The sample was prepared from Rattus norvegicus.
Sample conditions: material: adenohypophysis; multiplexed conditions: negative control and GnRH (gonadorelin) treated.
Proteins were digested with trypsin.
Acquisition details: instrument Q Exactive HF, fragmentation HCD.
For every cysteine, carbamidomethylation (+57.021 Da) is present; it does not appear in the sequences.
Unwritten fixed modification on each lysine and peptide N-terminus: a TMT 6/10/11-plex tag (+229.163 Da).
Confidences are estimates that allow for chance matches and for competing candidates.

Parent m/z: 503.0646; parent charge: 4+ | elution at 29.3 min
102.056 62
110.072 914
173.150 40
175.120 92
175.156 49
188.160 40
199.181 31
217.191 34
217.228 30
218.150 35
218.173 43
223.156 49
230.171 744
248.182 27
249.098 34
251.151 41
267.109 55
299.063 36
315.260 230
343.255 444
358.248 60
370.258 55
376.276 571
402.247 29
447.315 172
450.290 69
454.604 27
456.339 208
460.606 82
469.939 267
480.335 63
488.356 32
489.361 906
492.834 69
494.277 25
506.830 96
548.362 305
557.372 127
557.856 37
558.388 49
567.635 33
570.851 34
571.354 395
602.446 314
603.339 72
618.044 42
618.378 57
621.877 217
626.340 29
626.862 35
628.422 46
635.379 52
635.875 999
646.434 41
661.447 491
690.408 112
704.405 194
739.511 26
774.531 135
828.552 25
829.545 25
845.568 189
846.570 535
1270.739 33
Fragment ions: 376.276 = y1 +K | 489.361 = y2 +I | 602.446 = y3 +I | 739.511 = y4 +H | 370.258 = y4 2+ | 358.248 = b2 2+ +QK | 450.290 = b4 2+ +PS | 506.830 = b5 2+ +L | 571.354 = b6 2+ +E | 1270.739 = b7 +E | 635.875 = b7 2+ | 704.405 = b8 2+ +H | 469.939 = b8 3+ | 223.156 = internal HI-CO | 249.098 = internal EH-H2O | 251.151 = internal HI | 267.109 = internal EH | 102.056 = imm. E | 110.072 = imm. H | 230.171 = cleaved tag
Plausible peptides:
1. QKPSLEEHIIK 0.99
Elemental formula: C83[13C]12H160N19[15N]3O24; Error: +0.2 ppm; Matched intensity: 57%; From protein: Kinectin 1 (Ktn1, A0A8I6A4W2); Residues: 121-131